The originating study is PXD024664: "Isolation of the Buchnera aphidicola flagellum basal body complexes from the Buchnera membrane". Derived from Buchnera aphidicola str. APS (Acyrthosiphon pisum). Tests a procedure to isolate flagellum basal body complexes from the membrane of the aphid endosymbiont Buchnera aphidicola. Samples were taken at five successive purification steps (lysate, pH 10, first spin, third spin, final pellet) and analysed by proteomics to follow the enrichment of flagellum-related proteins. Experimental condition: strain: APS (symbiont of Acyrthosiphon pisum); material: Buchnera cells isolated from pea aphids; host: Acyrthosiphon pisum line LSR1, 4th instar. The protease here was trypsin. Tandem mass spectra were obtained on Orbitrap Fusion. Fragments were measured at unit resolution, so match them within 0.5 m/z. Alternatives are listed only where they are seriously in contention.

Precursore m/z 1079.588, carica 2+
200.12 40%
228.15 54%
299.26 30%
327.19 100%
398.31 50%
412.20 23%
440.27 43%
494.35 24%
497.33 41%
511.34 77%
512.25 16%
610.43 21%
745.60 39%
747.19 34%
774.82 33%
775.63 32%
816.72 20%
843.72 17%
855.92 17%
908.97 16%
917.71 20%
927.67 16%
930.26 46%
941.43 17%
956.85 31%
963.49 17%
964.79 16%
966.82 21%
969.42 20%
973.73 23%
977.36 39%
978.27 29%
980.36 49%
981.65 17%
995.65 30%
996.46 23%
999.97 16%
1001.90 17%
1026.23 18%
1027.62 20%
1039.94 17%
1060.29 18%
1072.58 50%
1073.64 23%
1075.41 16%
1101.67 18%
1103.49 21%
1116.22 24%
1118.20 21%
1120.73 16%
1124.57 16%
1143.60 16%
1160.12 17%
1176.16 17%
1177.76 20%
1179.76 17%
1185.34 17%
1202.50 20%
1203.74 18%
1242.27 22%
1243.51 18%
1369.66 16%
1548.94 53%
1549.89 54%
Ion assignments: 200.12 = a2, 228.15 = b2, 299.26 = a3, 327.19 = b3, 440.27 = b4, 494.35 = b5-NH3, 511.34 = b5, 512.25 = b5 iso1, 610.43 = b6, 774.82 = y15++, 973.73 = y10, 1120.73 = y11, 1548.94 = y15, 1549.89 = y15 iso1
Top hit: NLVIAVPC[+57.0215]GNFGNLTAGLLSK
Estimated probability: 90%
Modified residues: carbamidomethylation on C8
Calculated mass: 2157.1616 Da
Bond coverage: 7 of 20
Protein match: Threonine synthase (thrC, P57289)
Order not fixed by the main ion series: N1-L2, P7-N10, G12-K21